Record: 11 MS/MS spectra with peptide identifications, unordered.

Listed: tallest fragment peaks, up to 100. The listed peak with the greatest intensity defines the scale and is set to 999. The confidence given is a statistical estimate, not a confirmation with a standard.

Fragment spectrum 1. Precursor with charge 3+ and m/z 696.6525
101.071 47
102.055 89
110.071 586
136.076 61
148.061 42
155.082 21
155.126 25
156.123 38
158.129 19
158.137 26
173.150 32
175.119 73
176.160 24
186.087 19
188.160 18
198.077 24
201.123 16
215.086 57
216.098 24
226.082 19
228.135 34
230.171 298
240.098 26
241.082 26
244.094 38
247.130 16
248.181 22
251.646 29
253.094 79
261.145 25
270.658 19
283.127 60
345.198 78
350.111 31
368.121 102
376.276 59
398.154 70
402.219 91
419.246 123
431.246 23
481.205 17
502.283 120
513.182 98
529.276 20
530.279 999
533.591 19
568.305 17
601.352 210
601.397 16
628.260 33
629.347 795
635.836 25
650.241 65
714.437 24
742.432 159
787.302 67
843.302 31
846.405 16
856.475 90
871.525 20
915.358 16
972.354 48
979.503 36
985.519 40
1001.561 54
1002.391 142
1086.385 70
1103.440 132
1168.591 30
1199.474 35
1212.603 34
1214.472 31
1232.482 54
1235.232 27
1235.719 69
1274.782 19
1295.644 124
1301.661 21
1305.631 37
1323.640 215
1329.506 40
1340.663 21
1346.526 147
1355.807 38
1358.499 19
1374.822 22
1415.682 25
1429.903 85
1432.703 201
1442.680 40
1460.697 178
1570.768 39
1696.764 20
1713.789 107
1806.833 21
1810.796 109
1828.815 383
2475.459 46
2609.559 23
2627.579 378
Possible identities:
- [TMT6plex]-DGQVINETSQHHDDLE + a sodium ion in place of a proton (+21.982 Da) (site open) [strong]
Protein match: Vimentin (VIM, P08670); Precursor neutral mass: 2086.936 Da
Identified fragments: Q immonium = 101.071, E immonium = 102.055, H immonium = 110.071, y1 = 148.061, GQ internal = 186.087, SQ internal = 216.098, NE-18 internal = 226.082, QV internal = 228.135, tag ion = 230.171, NE internal = 244.094, HD internal = 253.094, y2 = 261.145, b1 = 345.198, y3 = 398.154, b2 = 402.219, a3 = 502.283, y4 = 513.182, b3 = 530.279, a4 = 601.352, b4 = 629.347, y5 = 650.241, a5 = 714.437, b5 = 742.432, y6 = 787.302, b6 = 856.475, y7 = 915.358, b7 = 985.519, y8 = 1002.391, y9 = 1103.440, y10-18 = 1214.472, y10 = 1232.482, b10 = 1301.661, y11-17 = 1329.506, y11 = 1346.526, b14-17 = 1810.796

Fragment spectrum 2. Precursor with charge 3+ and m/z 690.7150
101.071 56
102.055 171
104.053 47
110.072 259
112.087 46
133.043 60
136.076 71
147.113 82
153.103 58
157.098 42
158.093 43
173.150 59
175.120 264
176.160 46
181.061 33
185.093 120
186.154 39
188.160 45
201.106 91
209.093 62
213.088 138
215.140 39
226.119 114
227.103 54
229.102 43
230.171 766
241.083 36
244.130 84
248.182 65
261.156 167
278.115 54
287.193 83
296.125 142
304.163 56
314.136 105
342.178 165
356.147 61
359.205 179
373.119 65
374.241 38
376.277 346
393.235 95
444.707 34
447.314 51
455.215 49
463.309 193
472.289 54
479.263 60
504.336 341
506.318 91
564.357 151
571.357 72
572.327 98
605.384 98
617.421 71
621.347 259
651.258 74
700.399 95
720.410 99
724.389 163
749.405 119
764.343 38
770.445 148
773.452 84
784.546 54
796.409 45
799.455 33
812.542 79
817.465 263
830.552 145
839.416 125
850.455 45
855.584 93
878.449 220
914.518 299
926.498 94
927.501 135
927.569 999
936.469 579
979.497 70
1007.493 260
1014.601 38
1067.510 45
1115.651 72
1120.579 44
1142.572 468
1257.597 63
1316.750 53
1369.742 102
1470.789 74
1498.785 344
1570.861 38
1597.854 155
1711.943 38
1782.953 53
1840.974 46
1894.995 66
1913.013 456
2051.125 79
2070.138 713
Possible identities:
- [TMT6plex]-GPAK[TMT6plex]N[Deamidated]SEPEEVIPSR at M+1 [strong]
Chemical formula: C84[13C]8H151N21[15N]2O30; Monoisotopic mass: 2068.1206 Da; Matched intensity: 37%; Protein match: Tyrosine--tRNA ligase, cytoplasmic (YARS1, P54577); Precursor neutral mass: 2069.123 Da (M+1 peak); Residues the ladder does not order: P2-K4, P8-E9, P13-S14
Identified fragments: E immonium = 102.055, R-17 immonium = 112.087, y1-17 = 158.093, y1 = 175.120, tag ion = 230.171, b1 = 287.193, SEP-18 internal = 296.125, SEP internal = 314.136, y3-17 = 342.178, EPE internal = 356.147, y3 = 359.205, PEEV internal = 455.215, y4 = 472.289, y5 = 571.357, b7^2+ = 572.327, y6 = 700.399, a4 = 784.546, b4 = 812.542, y8 = 926.498, y8 iso1 = 927.501, b5 = 927.569, b6 = 1014.601, y10 = 1142.572, y11 = 1257.597, b9 = 1369.742, a10 = 1470.789, b10 = 1498.785, b11 = 1597.854, y14 = 1782.953

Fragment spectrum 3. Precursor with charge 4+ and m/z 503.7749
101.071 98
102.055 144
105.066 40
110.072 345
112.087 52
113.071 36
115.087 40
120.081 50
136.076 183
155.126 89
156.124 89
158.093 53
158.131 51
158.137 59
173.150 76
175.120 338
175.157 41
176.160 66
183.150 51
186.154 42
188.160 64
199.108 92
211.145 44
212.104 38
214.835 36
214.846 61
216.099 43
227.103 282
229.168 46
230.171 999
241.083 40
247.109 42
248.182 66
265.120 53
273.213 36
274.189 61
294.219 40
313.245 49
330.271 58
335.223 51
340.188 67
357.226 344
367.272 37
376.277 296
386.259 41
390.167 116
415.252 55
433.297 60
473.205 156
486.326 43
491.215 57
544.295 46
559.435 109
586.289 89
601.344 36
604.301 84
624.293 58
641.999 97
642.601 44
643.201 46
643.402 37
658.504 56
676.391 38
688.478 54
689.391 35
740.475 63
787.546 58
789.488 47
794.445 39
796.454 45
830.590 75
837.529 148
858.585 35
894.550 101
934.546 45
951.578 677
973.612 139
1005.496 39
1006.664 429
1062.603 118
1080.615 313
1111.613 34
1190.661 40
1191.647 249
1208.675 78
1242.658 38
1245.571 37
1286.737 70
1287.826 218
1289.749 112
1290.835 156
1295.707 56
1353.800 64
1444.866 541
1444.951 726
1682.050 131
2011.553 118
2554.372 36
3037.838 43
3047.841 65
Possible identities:
- LPEYTLSQEGGPAHK[TMT6plex]R [very strong]
Chemical formula: C86[13C]4H143N24[15N]O27; Monoisotopic mass: 2011.0690 Da; Matched intensity: 41%; Protein match: Interferon-inducible double-stranded RNA-dependent protein kinase activator A (PRKRA, O75569); Precursor neutral mass: 2011.070 Da; Residues the ladder does not order: L1-P2, Y4-T5, H14-K15
Identified fragments: Q immonium = 101.071, E immonium = 102.055, H immonium = 110.072, R-17 immonium = 112.087, Y immonium = 136.076, y1-17 = 158.093, y1 = 175.120, a2 = 183.150, b2 = 211.145, GGP internal = 212.104, tag ion = 230.171, y3^2+ = 335.223, b3 = 340.188, PEY internal = 390.167, PEYT internal = 491.215, b5-18 = 586.289, b5 = 604.301, y4 = 740.475, y5 = 837.529, y6 = 894.550, y7-17 = 934.546, y7 = 951.578, y8-18 = 1062.603, y8 = 1080.615, y9-18 = 1190.661, y9-17 = 1191.647, y9 = 1208.675, y10 = 1295.707

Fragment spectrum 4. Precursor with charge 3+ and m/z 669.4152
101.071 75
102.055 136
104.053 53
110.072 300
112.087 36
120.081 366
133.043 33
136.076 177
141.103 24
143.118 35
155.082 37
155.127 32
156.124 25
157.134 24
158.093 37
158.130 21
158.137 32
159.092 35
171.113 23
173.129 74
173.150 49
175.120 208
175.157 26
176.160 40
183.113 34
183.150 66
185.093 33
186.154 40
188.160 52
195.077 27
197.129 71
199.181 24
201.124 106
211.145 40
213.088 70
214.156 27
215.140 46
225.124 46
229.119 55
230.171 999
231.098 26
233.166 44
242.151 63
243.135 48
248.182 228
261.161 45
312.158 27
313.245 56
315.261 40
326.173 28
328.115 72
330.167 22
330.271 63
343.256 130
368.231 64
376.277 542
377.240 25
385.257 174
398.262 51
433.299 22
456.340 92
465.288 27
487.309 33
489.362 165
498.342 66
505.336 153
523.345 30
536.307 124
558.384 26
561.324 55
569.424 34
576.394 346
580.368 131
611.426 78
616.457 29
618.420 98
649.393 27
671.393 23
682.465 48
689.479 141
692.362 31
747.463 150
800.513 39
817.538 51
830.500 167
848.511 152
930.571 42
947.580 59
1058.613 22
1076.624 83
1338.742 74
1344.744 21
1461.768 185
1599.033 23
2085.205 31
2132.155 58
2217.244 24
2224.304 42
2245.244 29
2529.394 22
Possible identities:
- K[TMT6plex]FLETVELQISLK[TMT6plex] [very strong]
Chemical formula: C88[13C]8H162N18[15N]2O25; Monoisotopic mass: 2005.2229 Da; Matched intensity: 46%; Protein match: Large ribosomal subunit protein uL1 (RPL10A, P62906); Precursor neutral mass: 2005.224 Da; Residues the ladder does not order: K1-F2
Identified fragments: Q immonium = 101.071, E immonium = 102.055, F immonium = 120.081, tag ion = 230.171, ETV-18 internal = 312.158, ETV internal = 330.167, a1 = 330.271, y1 = 376.277, b6-18^2+ = 465.288, y2 = 489.362, b2 = 505.336, y3-18 = 558.384, y3 = 576.394, b3 = 618.420, y4 = 689.479, b4 = 747.463, y5-17 = 800.513, y5 = 817.538, b5-18 = 830.500, b5 = 848.511, b6 = 947.580, b7-18 = 1058.613, b7 = 1076.624

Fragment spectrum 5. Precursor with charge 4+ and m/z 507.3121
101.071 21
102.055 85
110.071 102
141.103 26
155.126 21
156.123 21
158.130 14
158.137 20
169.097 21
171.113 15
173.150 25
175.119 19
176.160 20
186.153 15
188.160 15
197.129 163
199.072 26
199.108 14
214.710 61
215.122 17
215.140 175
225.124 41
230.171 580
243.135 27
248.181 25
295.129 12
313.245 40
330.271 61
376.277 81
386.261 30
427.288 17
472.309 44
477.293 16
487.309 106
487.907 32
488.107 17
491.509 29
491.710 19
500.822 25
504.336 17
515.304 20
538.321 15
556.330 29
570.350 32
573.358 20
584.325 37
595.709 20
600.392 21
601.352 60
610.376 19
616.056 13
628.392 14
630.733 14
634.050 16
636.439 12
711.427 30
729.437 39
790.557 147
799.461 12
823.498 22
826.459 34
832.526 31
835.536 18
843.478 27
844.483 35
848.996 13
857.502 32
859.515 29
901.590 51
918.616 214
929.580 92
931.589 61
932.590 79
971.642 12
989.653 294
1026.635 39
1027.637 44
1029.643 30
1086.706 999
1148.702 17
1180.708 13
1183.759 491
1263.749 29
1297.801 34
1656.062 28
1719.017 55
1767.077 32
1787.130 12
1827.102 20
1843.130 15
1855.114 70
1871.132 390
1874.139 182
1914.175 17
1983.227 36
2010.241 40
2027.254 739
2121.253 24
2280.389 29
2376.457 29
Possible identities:
- EIEK[TMT6plex]NPPAQGK[TMT6plex]K[TMT6plex] [very strong]
Chemical formula: C82[13C]12H159N20[15N]3O25; Monoisotopic mass: 2025.2191 Da; Matched intensity: 49%; Protein match: RNA-binding protein 12 (RBM12, Q9NTZ6); Precursor neutral mass: 2025.219 Da; Residues the ladder does not order: E1-I2, E3-K4, G10-K11
Identified fragments: Q immonium = 101.071, a1 = 102.055, a2 = 215.140, b2-18 = 225.124, tag ion = 230.171, b2 = 243.135, y1 = 376.277, IEK[TMT6plex] internal = 600.392, EK[TMT6plex]N internal = 601.352, b4-18 = 711.427, b4 = 729.437, y3 = 790.557, b5-17 = 826.459, b5 = 843.478, y4-17 = 901.590, y4 = 918.616, y5 = 989.653, y6 = 1086.706, y7 = 1183.759, y8 = 1297.801, y10-17 = 1767.077

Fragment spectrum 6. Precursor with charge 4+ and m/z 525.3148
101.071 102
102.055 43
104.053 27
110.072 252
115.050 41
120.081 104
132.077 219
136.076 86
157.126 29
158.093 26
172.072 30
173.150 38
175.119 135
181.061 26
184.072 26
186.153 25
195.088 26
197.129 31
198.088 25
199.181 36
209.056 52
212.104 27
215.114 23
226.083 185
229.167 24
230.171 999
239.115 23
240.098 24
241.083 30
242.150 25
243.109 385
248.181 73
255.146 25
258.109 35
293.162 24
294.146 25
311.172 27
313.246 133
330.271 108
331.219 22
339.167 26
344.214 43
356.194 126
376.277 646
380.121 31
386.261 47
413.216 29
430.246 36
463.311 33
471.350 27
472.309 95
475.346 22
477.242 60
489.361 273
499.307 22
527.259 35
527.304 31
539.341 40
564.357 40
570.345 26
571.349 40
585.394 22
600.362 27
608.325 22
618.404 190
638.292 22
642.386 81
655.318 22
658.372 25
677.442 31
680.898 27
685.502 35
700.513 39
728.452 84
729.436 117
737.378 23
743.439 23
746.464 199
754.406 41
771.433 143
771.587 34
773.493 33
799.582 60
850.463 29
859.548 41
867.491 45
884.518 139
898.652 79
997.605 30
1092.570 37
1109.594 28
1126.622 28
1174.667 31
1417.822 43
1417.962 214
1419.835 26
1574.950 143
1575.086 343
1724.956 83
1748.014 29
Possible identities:
- NQIGNQNK[TMT6plex]LIQELK[TMT6plex] [very strong]
Chemical formula: C86[13C]8H162N24[15N]2O27; Monoisotopic mass: 2097.2312 Da; Matched intensity: 46%; Protein match: Early endosome antigen 1 (EEA1, Q15075); Precursor neutral mass: 2097.230 Da; Residues the ladder does not order: N1-Q2, N7-K8
Identified fragments: Q immonium = 101.071, E immonium = 102.055, a2 = 215.114, b2-17 = 226.083, tag ion = 230.171, b2 = 243.109, b3-17 = 339.167, b3 = 356.194, y1 = 376.277, b4 = 413.216, y2-18 = 471.350, y2 = 489.361, b5 = 527.259, NK[TMT6plex]L internal = 585.394, y3 = 618.404, b6-17 = 638.292, b6 = 655.318, y4-18 = 728.452, y4-17 = 729.436, y4 = 746.464, y5 = 859.548, b8-17 = 1109.594, b8 = 1126.622

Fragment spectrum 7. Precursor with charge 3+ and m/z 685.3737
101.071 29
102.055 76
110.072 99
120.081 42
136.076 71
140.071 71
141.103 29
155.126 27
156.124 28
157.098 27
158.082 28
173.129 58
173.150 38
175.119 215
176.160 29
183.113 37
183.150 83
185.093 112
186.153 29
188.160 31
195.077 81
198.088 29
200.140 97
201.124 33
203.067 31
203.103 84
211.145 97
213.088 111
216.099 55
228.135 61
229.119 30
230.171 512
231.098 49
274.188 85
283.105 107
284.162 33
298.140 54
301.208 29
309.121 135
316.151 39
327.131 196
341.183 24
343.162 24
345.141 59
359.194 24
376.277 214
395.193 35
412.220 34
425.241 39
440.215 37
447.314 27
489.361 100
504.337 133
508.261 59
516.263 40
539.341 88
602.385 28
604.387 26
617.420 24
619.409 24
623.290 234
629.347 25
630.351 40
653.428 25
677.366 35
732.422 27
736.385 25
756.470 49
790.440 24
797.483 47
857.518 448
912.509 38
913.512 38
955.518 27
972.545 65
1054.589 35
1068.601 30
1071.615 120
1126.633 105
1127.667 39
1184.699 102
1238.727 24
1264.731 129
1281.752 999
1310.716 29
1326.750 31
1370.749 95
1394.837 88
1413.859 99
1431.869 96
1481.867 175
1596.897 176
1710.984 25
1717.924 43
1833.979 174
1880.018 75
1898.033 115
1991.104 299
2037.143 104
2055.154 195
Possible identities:
- ETNLDSLPLVDTHSK[TMT6plex]R [very strong]
Chemical formula: C85[13C]4H149N24[15N]O30; Monoisotopic mass: 2053.1007 Da; Matched intensity: 55%; Protein match: Vimentin (VIM, P08670); Precursor neutral mass: 2053.099 Da; Residues the ladder does not order: E1-T2, S14-K15
Identified fragments: a1 = 102.055, H immonium = 110.072, SL-28 internal = 173.129, y1 = 175.119, SL-18 internal = 183.113, LP-28 internal = 183.150, TN-18 internal = 198.088, NL-28 internal = 200.140, SL internal = 201.124, DS internal = 203.067, a2 = 203.103, LP internal = 211.145, b2-18 = 213.088, TN internal = 216.099, NL internal = 228.135, LD internal = 229.119, tag ion = 230.171, b2 = 231.098, LDS-18 internal = 298.140, LDS internal = 316.151, b3-18 = 327.131, NLD internal = 343.162, b3 = 345.141, PLVD internal = 425.241, b4-18 = 440.215, y3-17 = 602.385, y3 = 619.409, y4 = 756.470, y12-17^2+ = 790.440, y5 = 857.518, y14^2+ = 912.509, y6-17 = 955.518, y6 = 972.545, y7-17 = 1054.589, y7 = 1071.615, y8 = 1184.699, y9-17 = 1264.731, y9 = 1281.752, y10 = 1394.837, y11 = 1481.867, y12 = 1596.897, b15 = 1880.018

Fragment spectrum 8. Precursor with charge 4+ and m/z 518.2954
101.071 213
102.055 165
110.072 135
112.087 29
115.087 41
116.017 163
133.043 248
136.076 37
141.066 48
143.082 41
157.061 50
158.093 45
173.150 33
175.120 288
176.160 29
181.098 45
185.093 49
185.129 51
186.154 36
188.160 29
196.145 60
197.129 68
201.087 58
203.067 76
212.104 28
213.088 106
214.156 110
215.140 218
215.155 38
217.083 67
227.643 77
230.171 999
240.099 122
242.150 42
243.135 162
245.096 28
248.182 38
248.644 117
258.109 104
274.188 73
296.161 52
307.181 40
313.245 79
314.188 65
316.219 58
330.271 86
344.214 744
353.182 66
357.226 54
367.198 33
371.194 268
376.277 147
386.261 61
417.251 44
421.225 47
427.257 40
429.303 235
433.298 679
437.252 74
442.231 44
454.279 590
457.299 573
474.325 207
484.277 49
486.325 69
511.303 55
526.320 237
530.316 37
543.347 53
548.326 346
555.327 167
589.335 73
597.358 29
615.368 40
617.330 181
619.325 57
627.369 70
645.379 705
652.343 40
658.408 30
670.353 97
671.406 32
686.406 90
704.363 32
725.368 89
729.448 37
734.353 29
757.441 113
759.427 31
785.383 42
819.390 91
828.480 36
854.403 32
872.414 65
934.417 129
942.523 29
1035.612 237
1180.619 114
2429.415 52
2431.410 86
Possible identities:
- LEQIAAEQK[TMT6plex]ANPDGK[TMT6plex] [very strong]
Chemical formula: C84[13C]8H154N22[15N]2O29; Monoisotopic mass: 2069.1523 Da; Matched intensity: 36%; Protein match: RNA-binding protein Raly (RALY, Q9UKM9); Precursor neutral mass: 2069.152 Da; Residues the ladder does not order: L1-E2, A5-A10
Identified fragments: Q immonium = 101.071, E immonium = 102.055, a2 = 215.140, tag ion = 230.171, b2 = 243.135, y4-18^2+ = 314.188, b3-18 = 353.182, b3 = 371.194, y1 = 376.277, y2 = 433.298, EQIA internal = 442.231, b4 = 484.277, y3-18 = 530.316, K[TMT6plex]AN internal = 543.347, y3 = 548.326, EQK[TMT6plex]-18 internal = 597.358, EQK[TMT6plex] internal = 615.368, y4-18 = 627.369, y4 = 645.379, QK[TMT6plex]AN internal = 671.406, AEQK[TMT6plex] internal = 686.406, y5 = 759.427

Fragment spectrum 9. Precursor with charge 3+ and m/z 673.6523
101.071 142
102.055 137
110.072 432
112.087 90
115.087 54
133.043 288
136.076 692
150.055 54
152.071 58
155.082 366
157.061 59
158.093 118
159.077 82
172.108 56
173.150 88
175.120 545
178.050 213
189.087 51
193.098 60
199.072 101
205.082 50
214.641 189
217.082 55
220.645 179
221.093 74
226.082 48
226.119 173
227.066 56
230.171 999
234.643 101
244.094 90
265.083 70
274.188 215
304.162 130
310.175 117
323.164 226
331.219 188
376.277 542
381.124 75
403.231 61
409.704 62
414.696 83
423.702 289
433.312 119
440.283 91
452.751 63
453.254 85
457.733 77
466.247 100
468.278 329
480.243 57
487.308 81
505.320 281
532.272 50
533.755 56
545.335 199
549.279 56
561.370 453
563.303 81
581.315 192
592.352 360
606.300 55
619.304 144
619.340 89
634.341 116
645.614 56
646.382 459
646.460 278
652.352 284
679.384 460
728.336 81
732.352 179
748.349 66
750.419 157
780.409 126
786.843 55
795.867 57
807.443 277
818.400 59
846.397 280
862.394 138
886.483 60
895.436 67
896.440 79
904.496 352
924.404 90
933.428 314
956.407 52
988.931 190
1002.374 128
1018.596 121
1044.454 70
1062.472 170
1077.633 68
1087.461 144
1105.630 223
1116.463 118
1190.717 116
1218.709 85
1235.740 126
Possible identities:
- YGC[Carbamidomethyl]EGPSHGGLPGASSEK[TMT6plex] [very strong]
Chemical formula: C82[13C]4H132N23[15N]O30S; Monoisotopic mass: 2017.9366 Da; Matched intensity: 36%; Protein match: Nuclear factor NF-kappa-B p100 subunit (NFKB2, Q00653); Precursor neutral mass: 2017.935 Da; Residues the ladder does not order: E4-G10
Identified fragments: E immonium = 102.055, H immonium = 110.072, C(cam) immonium = 133.043, Y immonium = 136.076, a2 = 193.098, b2 = 221.093, PGA internal = 226.119, tag ion = 230.171, y1 = 376.277, b3 = 381.124, y7^2+ = 452.751, y2-18 = 487.308, y2 = 505.320, PSHGGL internal = 549.279, y3 = 592.352, y17^3+ = 619.304, y4 = 679.384, y5 = 750.419, y6 = 807.443, y7-18 = 886.483, y7 = 904.496, b10 = 1002.374

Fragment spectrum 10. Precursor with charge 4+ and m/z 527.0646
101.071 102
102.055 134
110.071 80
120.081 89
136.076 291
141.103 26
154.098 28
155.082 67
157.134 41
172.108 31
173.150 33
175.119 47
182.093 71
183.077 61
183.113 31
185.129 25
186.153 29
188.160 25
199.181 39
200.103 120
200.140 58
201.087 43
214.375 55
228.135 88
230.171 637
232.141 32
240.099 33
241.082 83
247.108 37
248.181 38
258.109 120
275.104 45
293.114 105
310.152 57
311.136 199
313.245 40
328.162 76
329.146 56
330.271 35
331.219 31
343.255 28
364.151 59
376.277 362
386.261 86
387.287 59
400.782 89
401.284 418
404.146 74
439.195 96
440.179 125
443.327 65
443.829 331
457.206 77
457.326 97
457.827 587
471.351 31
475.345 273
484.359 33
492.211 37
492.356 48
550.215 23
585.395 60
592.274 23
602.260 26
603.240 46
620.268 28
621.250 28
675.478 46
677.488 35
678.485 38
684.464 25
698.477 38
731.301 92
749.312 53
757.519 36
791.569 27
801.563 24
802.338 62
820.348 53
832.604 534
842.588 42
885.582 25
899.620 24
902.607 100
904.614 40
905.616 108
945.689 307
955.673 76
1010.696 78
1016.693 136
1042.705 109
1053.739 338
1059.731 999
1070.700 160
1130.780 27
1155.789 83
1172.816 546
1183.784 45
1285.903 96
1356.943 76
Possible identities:
- QAQEYEALLNIK[TMT6plex]VK[TMT6plex] [very strong]
Chemical formula: C90[13C]8H163N21[15N]2O27; Monoisotopic mass: 2104.2298 Da; Matched intensity: 62%; Protein match: Keratin, type I cytoskeletal 18 (KRT18, P05783); Precursor neutral mass: 2104.229 Da; Residues the ladder does not order: Q1-A2
Identified fragments: a1 = 101.071, E immonium = 102.055, Y immonium = 136.076, AL-28 internal = 157.134, a2 = 172.108, b2-18 = 182.093, b2-17 = 183.077, AL internal = 185.129, b2 = 200.103, LN-28 internal = 200.140, EA internal = 201.087, LN internal = 228.135, tag ion = 230.171, QE-18 internal = 240.099, QE internal = 258.109, EY-18 internal = 275.104, EY internal = 293.114, b3-18 = 310.152, b3-17 = 311.136, b3 = 328.162, AQE internal = 329.146, YEA internal = 364.151, y1 = 376.277, b4-18 = 439.195, b4-17 = 440.179, b4 = 457.206, IK[TMT6plex] internal = 471.351, y2 = 475.345, AQEY internal = 492.211, QEYE internal = 550.215, NIK[TMT6plex] internal = 585.395, a5 = 592.274, b5-18 = 602.260, b5-17 = 603.240, b5 = 620.268, NIK[TMT6plex]V internal = 684.464, LNIK[TMT6plex] internal = 698.477, b6-18 = 731.301, b6 = 749.312, b7-18 = 802.338, b7 = 820.348, y3 = 832.604, y4 = 945.689, y5-17 = 1042.705, y5 = 1059.731, y6-17 = 1155.789, y6 = 1172.816, y7 = 1285.903, y8 = 1356.943

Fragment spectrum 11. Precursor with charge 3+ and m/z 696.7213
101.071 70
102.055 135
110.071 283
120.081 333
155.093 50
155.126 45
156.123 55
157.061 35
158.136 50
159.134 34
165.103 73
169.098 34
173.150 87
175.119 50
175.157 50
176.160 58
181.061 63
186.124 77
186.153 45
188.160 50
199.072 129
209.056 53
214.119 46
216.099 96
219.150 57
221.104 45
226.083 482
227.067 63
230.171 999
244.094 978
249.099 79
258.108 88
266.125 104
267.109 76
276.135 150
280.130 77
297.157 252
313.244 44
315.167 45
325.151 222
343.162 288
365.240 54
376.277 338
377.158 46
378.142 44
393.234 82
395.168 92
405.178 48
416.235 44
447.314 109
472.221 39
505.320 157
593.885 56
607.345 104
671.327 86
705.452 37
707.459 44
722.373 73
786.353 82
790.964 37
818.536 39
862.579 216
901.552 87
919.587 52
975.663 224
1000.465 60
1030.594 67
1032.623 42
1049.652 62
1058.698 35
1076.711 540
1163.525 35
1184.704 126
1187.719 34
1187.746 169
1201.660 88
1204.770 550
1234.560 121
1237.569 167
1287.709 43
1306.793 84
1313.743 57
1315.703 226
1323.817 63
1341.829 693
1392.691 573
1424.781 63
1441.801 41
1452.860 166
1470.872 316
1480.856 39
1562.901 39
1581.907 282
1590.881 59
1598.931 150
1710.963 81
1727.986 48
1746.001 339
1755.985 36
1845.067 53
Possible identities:
- ENVFQEHQTLK[TMT6plex]EK[TMT6plex] [very strong]
Chemical formula: C87[13C]8H152N22[15N]2O28; Monoisotopic mass: 2087.1417 Da; Matched intensity: 67%; Protein match: Src substrate cortactin (CTTN, Q14247); Precursor neutral mass: 2087.142 Da; Residues the ladder does not order: E1-N2
Identified fragments: Q immonium = 101.071, a1 = 102.055, H immonium = 110.071, F immonium = 120.081, NV-28 internal = 186.124, NV internal = 214.119, a2 = 216.099, b2-18 = 226.083, b2-17 = 227.067, tag ion = 230.171, b2 = 244.094, EH-18 internal = 249.099, QE internal = 258.108, HQ internal = 266.125, EH internal = 267.109, FQ internal = 276.135, a3 = 315.167, b3-18 = 325.151, b3 = 343.162, y1 = 376.277, QEH-18 internal = 377.158, QEH internal = 395.168, FQE internal = 405.178, b4-18 = 472.221, y2 = 505.320, y6-18^2+ = 593.885, y9-18^2+ = 790.964, y3 = 862.579, y4 = 975.663, y5-18 = 1058.698, y5 = 1076.711, y6-17 = 1187.746, y6 = 1204.770, y7-18 = 1323.817, y7 = 1341.829, y8-18 = 1452.860, y8 = 1470.872, y9-17 = 1581.907, y9 = 1598.931, y10-18 = 1727.986, y10 = 1746.001, y11 = 1845.067

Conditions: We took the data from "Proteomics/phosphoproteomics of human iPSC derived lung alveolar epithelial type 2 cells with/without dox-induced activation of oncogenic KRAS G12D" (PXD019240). The sample was prepared from Homo sapiens. Digestion enzyme: trypsin. Data were collected on Q Exactive HF-X. Processing: isotope clusters collapsed and converted to charge 1; other peaks left as measured.